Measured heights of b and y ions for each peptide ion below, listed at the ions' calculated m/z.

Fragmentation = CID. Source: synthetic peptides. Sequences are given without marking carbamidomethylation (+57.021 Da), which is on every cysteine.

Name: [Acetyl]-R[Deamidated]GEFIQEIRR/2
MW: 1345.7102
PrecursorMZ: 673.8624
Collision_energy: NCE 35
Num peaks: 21
200.103 4 b1
257.124 1 b2
331.220 4 y2
351.206 2 y5(2+)
386.167 7 b3
407.748 2 y6(2+)
444.304 26 y3
481.283 64 y7(2+)
533.235 8 b4
545.804 10 y8(2+)
573.347 8 y4
574.315 100 y9(2+)
646.320 18 b5
701.405 8 y5
814.489 3 y6
903.421 6 b7
961.558 5 y7
1016.505 3 b8
1090.600 3 y8
1147.622 9 y9
1172.606 23 b9

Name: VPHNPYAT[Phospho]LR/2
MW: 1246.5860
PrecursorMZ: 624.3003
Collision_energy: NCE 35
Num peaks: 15
288.203 9 y2
334.187 2 b3
448.230 6 b4
457.710 1 y7(2+)
469.217 3 y3
526.240 100 y8(2+)
537.244 2 b9(2+)
574.766 16 y9(2+)
703.317 4 y5
779.383 2 b7
800.370 15 y6
914.413 4 y7
960.398 1 b8
1051.472 2 y8
1073.482 3 b9

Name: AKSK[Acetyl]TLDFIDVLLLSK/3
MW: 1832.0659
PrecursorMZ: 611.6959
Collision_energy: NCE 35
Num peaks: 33
200.139 4 b2
229.142 2 b4(2+)
234.145 13 y2
336.208 1 b6(2+)
347.229 20 y3
393.721 2 b7(2+)
394.250 2 y7(2+)
450.792 12 y8(2+)
457.277 3 b4
460.313 42 y4
467.256 16 b8(2+)
523.798 22 b9(2+)
524.326 25 y9(2+)
558.325 4 b5
573.397 52 y5
581.311 33 b10(2+)
630.845 19 b11(2+)
638.382 3 y11(2+)
671.409 7 b6
672.465 16 y6
687.387 28 b12(2+)
688.905 6 y12(2+)
743.929 30 b13(2+)
786.436 13 b7
787.492 100 y7
800.471 36 b14(2+)
817.474 2 y14(2+)
843.987 9 b15(2+)
900.576 21 y8
933.504 21 b8
1046.588 2 b9
1047.645 4 y9
1162.672 2 y10

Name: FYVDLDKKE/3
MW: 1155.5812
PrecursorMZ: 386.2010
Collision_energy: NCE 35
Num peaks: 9
202.629 3 y3(2+)
311.139 15 b2
316.684 36 y5(2+)
374.198 7 y6(2+)
404.250 5 y3
423.732 100 y7(2+)
505.271 49 b8(2+)
525.234 8 b4
632.361 3 y5

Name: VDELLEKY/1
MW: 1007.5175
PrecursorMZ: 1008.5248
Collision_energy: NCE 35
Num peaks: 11
310.176 13 y2
344.145 14 b3
439.219 31 y3
457.229 39 b4
552.303 38 y4
570.313 38 b5
665.387 34 y5
699.356 75 b6
794.429 100 y6
827.451 29 b7
909.456 3 y7

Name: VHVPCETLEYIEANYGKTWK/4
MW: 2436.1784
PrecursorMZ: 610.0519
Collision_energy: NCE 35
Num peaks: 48
217.624 1 y3(2+)
237.135 5 b2
261.478 2 y6(3+)
297.147 4 b5(2+)
310.182 2 y5(2+)
336.203 7 b3
361.668 5 b6(2+)
366.186 2 y9(3+)
391.713 3 y6(2+)
403.880 13 y10(3+)
412.192 16 b7(2+)
434.240 2 y3
448.735 3 y7(2+)
458.235 13 y11(3+)
468.734 12 b8(2+)
484.253 23 y8(2+)
501.249 8 y12(3+)
533.255 34 b9(2+)
538.944 23 y13(3+)
548.775 29 y9(2+)
562.335 4 y4
572.626 16 y14(3+)
593.286 21 b5
605.317 2 y10(2+)
614.787 2 b10(2+)
619.356 3 y5
668.656 1 b17(3+)
668.984 2 y16(3+)
671.329 11 b11(2+)
686.848 79 y11(2+)
701.335 4 y17(3+)
702.338 2 b18(3+)
722.329 9 b6
735.850 7 b12(2+)
751.370 100 y12(2+)
764.365 3 b19(3+)
771.369 3 b13(2+)
780.044 4 y19(3+)
782.420 3 y6
807.912 18 y13(2+)
823.377 22 b7
828.390 3 b14(2+)
858.436 27 y14(2+)
896.462 3 y7
922.957 5 y15(2+)
936.461 6 b8
967.500 2 y8
1065.503 4 b9

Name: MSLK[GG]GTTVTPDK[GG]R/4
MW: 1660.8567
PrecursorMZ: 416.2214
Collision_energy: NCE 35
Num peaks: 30
175.119 5 y1
209.132 44 y2(2+)
219.080 7 b2
244.133 2 y5(3+)
277.156 1 y6(3+)
287.655 21 b4(2+)
310.838 6 y7(3+)
315.172 52 y4(2+)
332.164 4 b3
344.521 3 y8(3+)
363.528 1 y9(3+)
365.696 33 y5(2+)
366.689 10 b6(2+)
417.257 1 y2
444.241 6 y10(3+)
465.754 15 y7(2+)
466.747 14 b8(2+)
481.935 18 y11(3+)
496.589 2 b12(3+)
510.946 100 y12(3+)
517.271 35 b9(2+)
532.284 4 y3
544.788 30 y9(2+)
565.797 1 b10(2+)
574.302 5 b4
623.311 3 b11(2+)
629.337 26 y4
631.323 3 b5
730.384 6 y5
732.371 2 b6

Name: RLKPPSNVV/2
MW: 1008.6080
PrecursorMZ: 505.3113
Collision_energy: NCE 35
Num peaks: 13
270.192 3 b2
331.198 5 y3
340.216 6 b6(2+)
397.238 5 b7(2+)
398.287 28 b3
446.772 100 b8(2+)
495.340 2 b4
592.393 1 b5
612.335 24 y6
679.425 2 b6
740.430 1 y7
793.468 3 b7
853.514 1 y8